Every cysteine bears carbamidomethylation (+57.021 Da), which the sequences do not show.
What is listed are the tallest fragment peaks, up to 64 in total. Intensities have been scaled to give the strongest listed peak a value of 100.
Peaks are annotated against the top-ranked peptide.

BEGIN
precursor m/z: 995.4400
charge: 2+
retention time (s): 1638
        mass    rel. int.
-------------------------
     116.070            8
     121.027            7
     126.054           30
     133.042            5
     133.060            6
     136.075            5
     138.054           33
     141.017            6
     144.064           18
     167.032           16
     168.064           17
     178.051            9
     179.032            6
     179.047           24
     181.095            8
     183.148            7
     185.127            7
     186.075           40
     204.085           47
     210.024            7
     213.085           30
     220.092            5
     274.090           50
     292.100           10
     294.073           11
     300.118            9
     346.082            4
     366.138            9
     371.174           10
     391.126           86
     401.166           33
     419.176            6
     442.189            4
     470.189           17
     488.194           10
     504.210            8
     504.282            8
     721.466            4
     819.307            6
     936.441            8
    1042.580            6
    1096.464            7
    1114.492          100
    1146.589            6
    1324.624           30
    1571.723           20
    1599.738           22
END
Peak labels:
y1 +C 179.047
y2 +D 294.073
y3 +P 391.126
y4 +L 504.210
y10 1114.492
y12 +PI 1324.624
b4 419.176
b15 1599.738
b2-H2O 213.085
b3-H2O 300.118
b4-H2O 401.166
b5-H2O 488.194
internal-CPI 371.174
imm(C(cam)) 133.042
Candidate peptides:
1. [+42.0106]-STSTSCPIPGGRDQLPDC (strong, 90%)
Error: +4.3 ppm
Protein's organism: Homo sapiens
Residues whose order the peaks leave open: S1-T4, S5-C6, P7-I8, P9-Q14

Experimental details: Derived from Homo sapiens. The sample: material: urine; clinical group: healthy; extract: endogenous peptide fraction (ultrafiltrate); fraction: fraction 3-5; method: LC-MS/MS, Q Exactive. These are HCD spectra.